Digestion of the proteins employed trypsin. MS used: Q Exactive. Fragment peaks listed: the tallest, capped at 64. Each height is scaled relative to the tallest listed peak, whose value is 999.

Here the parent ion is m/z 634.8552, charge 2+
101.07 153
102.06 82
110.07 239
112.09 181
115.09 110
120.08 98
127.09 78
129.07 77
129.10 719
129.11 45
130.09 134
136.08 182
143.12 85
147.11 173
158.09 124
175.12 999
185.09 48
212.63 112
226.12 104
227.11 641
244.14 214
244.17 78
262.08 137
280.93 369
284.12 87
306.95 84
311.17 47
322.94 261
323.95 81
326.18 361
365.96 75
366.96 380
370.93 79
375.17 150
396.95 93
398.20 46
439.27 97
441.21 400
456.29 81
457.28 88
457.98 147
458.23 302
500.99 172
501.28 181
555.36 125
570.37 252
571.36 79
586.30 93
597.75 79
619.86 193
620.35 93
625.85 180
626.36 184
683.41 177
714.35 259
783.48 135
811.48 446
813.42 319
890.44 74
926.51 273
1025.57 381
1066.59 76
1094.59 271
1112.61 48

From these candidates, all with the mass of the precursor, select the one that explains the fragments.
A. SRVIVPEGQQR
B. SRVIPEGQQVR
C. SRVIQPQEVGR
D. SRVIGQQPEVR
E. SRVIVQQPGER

SRVIVQQPGER (E).

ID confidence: 0.99
Identified fragments: immonium Q at 101.07, immonium E at 102.06, immonium R-NH3 at 112.09, immonium R at 129.11, y1-NH3 at 158.09, y1 at 175.12, internal-QP at 226.12, b2-NH3 at 227.11, b2 at 244.14, internal-PGE at 284.12, b3-NH3 at 326.18, b4-NH3 at 439.27, y4-NH3 at 441.21, b4 at 456.29, y4 at 458.23, b5 at 555.36, y5 at 586.30, p-H2O++ at 625.85, p-H2O++ iso1 at 626.36, y6 at 714.35, a7 at 783.48, b7 at 811.48, y7 at 813.42, y8 at 926.51, y9 at 1025.57, b10 at 1094.59